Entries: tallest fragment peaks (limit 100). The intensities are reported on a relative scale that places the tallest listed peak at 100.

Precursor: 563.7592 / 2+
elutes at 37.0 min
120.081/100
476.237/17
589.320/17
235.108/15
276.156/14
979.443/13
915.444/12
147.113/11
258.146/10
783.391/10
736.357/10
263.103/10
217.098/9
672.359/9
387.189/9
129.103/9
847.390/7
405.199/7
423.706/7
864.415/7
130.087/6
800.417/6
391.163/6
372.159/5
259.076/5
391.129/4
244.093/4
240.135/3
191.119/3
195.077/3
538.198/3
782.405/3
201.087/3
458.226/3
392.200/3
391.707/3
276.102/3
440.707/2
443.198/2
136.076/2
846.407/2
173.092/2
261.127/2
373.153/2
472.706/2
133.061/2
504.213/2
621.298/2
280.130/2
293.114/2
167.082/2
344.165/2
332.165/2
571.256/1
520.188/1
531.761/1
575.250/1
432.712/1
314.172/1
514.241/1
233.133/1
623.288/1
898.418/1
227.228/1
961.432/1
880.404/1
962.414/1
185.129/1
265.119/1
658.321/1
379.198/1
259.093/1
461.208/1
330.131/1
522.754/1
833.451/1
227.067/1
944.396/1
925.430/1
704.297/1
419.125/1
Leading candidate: FDQM[Oxidation]LAEEK
Confidence: confident
Other candidates: none
Formula: C48H75N11O18S
Bonds covered: 8 of 8
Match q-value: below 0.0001
Precursor neutral mass: 1125.504 Da
Identified fragments: {"imm F": 120.081, "y4+": 476.237, "y5+": 589.320, "a2+": 235.108, "y2+": 276.156, "y8+": 979.443, "y8-CH4SO+": 915.444, "y1+": 147.113, "y2-H2O+": 258.146, "y6+": 736.357, "b2+": 263.103, "y6-CH4SO+": 672.359, "y3-H2O+": 387.189, "y1-H2O+": 129.103, "y7-NH3+": 847.390, "y3+": 405.199, "y7-H2O++": 423.706, "y7+": 864.415, "y1-NH3+": 130.087, "y7-CH4SO+": 800.417, "b3+": 391.163, "internal DQM[Oxidation]": 391.129, "internal DQ": 244.093, "b4+": 538.198, "internal AE": 201.087, "y4-H2O+": 458.226, "internal QM[Oxidation]": 276.102, "y7-H2O+": 846.407, "internal AE-CO": 173.092, "internal M[Oxidation]L": 261.127, "b3-H2O+": 373.153, "internal DQM[Oxidation]L": 504.213, "internal M[Oxidation]LA": 332.165, "b4-H2O+": 520.188, "prec-CH4SO++": 531.761, "y7++": 432.712, "internal LAE": 314.172, "internal M[Oxidation]L-CO": 233.133, "y8-H2O+": 961.432, "y8-NH3+": 962.414, "internal LA": 185.129, "b6-CH4SO+": 658.321, "internal EE": 259.093, "internal M[Oxidation]LAE": 461.208, "internal AEE": 330.131}

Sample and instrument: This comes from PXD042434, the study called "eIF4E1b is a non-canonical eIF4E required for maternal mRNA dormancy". The origin of the sample is Danio rerio. Peptides were generated by digestion with trypsin. Fragmentation: HCD.